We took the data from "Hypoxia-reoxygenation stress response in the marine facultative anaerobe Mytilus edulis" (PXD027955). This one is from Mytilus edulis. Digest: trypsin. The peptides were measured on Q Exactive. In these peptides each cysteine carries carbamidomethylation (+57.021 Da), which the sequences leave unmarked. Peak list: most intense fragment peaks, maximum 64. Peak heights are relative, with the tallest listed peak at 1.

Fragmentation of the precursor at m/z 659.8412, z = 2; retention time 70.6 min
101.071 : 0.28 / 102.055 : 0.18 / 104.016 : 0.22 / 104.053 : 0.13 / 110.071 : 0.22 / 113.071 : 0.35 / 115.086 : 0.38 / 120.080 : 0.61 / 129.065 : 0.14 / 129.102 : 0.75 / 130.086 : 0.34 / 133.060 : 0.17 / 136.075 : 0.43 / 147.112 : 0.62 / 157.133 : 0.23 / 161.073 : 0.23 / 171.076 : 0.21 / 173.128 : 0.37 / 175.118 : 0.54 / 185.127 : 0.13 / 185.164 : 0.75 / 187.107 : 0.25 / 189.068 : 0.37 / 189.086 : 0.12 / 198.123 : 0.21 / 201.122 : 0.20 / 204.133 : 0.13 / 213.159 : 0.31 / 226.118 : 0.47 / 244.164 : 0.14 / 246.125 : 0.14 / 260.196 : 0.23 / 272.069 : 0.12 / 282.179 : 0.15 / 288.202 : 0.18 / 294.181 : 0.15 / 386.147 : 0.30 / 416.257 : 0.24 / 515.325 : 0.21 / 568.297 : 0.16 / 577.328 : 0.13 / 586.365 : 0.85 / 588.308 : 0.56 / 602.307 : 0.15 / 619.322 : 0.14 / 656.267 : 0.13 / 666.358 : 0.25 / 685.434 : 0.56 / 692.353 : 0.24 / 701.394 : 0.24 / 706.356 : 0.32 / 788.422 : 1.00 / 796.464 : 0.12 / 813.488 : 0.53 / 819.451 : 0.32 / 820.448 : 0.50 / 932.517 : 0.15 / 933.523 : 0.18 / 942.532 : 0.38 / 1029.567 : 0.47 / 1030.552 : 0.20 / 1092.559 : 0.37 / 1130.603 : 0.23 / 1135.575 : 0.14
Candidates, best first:
1) GMTSEQVAQVLR | secure, 99%
Modified residues: none | Molecular formula: C54H95N17O19S | Explained intensity: 27% | Cleavages seen: 9 of 11 | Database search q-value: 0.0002 | Source protein: MPDZ (MEDL_13354, A0A8S3QUQ3) | Protein positions: 331-342 | Protein's organism: Mytilus edulis | Measured neutral mass: 1317.668 Da
Peak assignments:
101.071 : 0.28 Q immonium / 102.055 : 0.18 E immonium / 104.016 : 0.22 ? / 104.053 : 0.13 M immonium / 110.071 : 0.22 ? / 113.071 : 0.35 ? / 115.086 : 0.38 ? / 120.080 : 0.61 ? / 129.065 : 0.14 ? / 129.102 : 0.75 ? / 130.086 : 0.34 ? / 133.060 : 0.17 ? / 136.075 : 0.43 ? / 147.112 : 0.62 ? / 157.133 : 0.23 ? / 161.073 : 0.23 a2 / 171.076 : 0.21 ? / 173.128 : 0.37 ? / 175.118 : 0.54 y1 / 185.127 : 0.13 ? / 185.164 : 0.75 ? / 187.107 : 0.25 ? / 189.068 : 0.37 b2 / 189.086 : 0.12 ? / 198.123 : 0.21 ? / 201.122 : 0.20 ? / 204.133 : 0.13 ? / 213.159 : 0.31 ? / 226.118 : 0.47 ? / 244.164 : 0.14 ? / 246.125 : 0.14 ? / 260.196 : 0.23 ? / 272.069 : 0.12 ? / 282.179 : 0.15 ? / 288.202 : 0.18 y2 / 294.181 : 0.15 ? / 386.147 : 0.30 ? / 416.257 : 0.24 ? / 515.325 : 0.21 y4 / 568.297 : 0.16 ? / 577.328 : 0.13 ? / 586.365 : 0.85 y5 / 588.308 : 0.56 ? / 602.307 : 0.15 ? / 619.322 : 0.14 ? / 656.267 : 0.13 ? / 666.358 : 0.25 ? / 685.434 : 0.56 y6 / 692.353 : 0.24 ? / 701.394 : 0.24 ? / 706.356 : 0.32 ? / 788.422 : 1.00 ? / 796.464 : 0.12 y7-NH3 / 813.488 : 0.53 y7 / 819.451 : 0.32 ? / 820.448 : 0.50 ? / 932.517 : 0.15 ? / 933.523 : 0.18 ? / 942.532 : 0.38 y8 / 1029.567 : 0.47 y9 / 1030.552 : 0.20 ? / 1092.559 : 0.37 ? / 1130.603 : 0.23 y10 / 1135.575 : 0.14 ?